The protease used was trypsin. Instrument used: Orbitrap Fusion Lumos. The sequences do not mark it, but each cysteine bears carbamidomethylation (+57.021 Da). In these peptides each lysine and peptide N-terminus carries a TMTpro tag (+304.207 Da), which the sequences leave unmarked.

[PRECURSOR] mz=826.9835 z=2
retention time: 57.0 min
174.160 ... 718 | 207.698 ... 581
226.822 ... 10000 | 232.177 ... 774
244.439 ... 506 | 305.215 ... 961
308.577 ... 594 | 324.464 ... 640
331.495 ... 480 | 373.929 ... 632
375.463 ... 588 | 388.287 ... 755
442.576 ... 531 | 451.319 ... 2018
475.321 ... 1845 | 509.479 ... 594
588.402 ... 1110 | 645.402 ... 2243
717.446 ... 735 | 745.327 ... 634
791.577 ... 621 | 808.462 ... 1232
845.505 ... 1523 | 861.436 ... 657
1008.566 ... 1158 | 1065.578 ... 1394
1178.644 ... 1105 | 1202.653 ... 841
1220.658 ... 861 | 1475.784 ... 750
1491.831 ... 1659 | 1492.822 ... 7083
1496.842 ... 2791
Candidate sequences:
- GILEQYGHK - 99%
Modifications: only the fixed ones | Chemical formula: C63[13C]14H123N15[15N]4O20 | Calculated monoisotopic mass: 1651.9543 Da | Mass error: -1.1 ppm | Share of listed intensity explained: 33% | Bond coverage: 7 of 8 | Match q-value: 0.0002 | Order not fixed by the main ion series: G1-I2
Peak identities:
305.22: tag ion
451.32: y1
475.32: b2
588.40: b3
645.40: y3
717.45: b4
808.46: y4
845.51: b5
1008.57: b6
1065.58: b7
1178.64: y7
1202.65: b8